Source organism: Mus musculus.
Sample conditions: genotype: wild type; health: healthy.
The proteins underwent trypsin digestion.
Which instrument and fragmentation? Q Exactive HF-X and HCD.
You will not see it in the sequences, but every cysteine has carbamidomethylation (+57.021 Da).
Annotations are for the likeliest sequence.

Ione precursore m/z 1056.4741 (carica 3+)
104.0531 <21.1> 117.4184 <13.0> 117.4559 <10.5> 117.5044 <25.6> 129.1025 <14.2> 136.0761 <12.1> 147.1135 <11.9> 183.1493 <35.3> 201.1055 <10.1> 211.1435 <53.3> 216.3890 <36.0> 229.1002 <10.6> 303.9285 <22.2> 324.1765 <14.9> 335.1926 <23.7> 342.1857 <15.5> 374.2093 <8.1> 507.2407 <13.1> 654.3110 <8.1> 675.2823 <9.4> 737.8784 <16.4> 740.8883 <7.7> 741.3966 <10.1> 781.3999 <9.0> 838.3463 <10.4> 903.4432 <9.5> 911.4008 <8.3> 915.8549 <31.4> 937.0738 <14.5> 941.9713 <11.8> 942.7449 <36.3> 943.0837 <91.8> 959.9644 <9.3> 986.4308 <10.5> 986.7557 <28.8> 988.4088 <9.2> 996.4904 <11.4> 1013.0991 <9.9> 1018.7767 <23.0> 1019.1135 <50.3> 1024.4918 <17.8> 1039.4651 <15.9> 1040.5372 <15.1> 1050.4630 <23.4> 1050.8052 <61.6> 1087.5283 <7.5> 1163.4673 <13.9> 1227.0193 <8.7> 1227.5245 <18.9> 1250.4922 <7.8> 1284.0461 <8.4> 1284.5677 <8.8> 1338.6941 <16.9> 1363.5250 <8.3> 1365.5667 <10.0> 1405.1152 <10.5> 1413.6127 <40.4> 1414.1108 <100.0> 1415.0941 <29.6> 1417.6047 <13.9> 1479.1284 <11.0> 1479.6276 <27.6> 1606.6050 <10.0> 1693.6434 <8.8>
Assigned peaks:
mz,ion
147.1135,y1 +K
335.1926,y3 +ST
507.2407,y5 +GD
654.3110,y6 +F
988.4088,y9 +SSC
1363.5250,y12 +NTC
1606.6050,y14 +GW
1693.6434,y15 +S
915.8549,y16²⁺ +H
1227.0193,y21²⁺
1413.6127,y24²⁺ +PYL
942.7449,y24³⁺
1479.1284,y25²⁺ +M
986.4308,y25³⁺
1018.7767,y26³⁺ +P
211.1435,b2 +LP
342.1857,b3 +M
1087.5283,b9
737.8784,b12²⁺ +LHH
781.3999,b13²⁺ +S
959.9644,b16²⁺ +GWN
129.1025,y1-H2O
1405.1152,y24-NH3²⁺
324.1765,b3-H2O
183.1493,a2
1050.4630,precursor-H2O³⁺
1050.8052,precursor-NH3³⁺
374.2093,internal-PYL
104.0531,imm M
136.0761,imm Y
943.0837,y24³⁺ 13C
1019.1135,y26³⁺ 13C
1227.5245,y21²⁺ 13C
1414.1108,y24²⁺ 13C
1479.6276,y25²⁺ 13C
Putative IDs: {"LPMPYLKDELHHSGWNTCSSCFGDSTK": "99%"}
PTMs: only the fixed ones
Elemental formula: C137H203N37O44S3
Monoisotopic mass: 3166.3947 Da
Error: +1.8 ppm
Matched intensity: 67%
Cleavages seen: 15 of 26
Neutral mass: 3166.400 Da
Stretches of unproven order: P4-L6, K7-E9, L10-H11, G14-W15, T17-C18, S19-C21, G23-D24, S25-T26